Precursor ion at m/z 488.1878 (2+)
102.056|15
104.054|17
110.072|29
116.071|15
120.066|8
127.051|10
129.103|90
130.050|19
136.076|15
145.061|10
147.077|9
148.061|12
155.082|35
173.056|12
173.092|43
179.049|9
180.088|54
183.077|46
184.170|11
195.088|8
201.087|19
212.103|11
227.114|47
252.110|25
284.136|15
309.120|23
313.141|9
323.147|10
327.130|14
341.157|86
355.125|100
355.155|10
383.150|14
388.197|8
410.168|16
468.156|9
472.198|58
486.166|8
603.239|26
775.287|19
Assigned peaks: 227.11 (y2 +HA) | 284.14 (y3 +G) | 341.16 (y4 +G) | 472.20 (y5 +M) | 603.24 (y6 +M) | 775.29 (y8 +GD) | 201.09 (b2 +EA) | 323.15 (y4-H2O) | 183.08 (b2-H2O) | 355.13 (b4-H2O) | 486.17 (b5-H2O) | 102.06 (a1) | 173.09 (a2) | 145.06 (int GD-CO) | 173.06 (int GD) | 195.09 (int GH) | 252.11 (int GGH) | 383.15 (int MGGH) | 104.05 (imm M) | 110.07 (imm H)
Sequence: EAGDMMGGHA - 99%
Formula: C37H58N12O15S2
Cleavages seen: 6 of 9
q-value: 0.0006
From protein: Cathepsin B (Ctsb, P10605)
Protein positions: 270-279
Measured neutral mass: 974.361 Da
Stretches of unproven order: E1-A2, G3-D4, H9-A10

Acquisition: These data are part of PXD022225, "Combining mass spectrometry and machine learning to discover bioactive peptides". Species sampled: Mus musculus. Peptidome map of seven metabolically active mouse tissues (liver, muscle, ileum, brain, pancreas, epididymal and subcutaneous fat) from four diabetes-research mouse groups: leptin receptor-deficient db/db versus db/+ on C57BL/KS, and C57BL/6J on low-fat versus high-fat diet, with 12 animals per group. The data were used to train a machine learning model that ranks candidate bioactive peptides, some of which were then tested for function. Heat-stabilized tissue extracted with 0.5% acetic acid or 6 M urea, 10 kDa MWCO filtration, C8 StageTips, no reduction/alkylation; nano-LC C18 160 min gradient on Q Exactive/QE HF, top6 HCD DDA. Peptides analyzed as is, no protease digest. Fragmentation was carried out by HCD.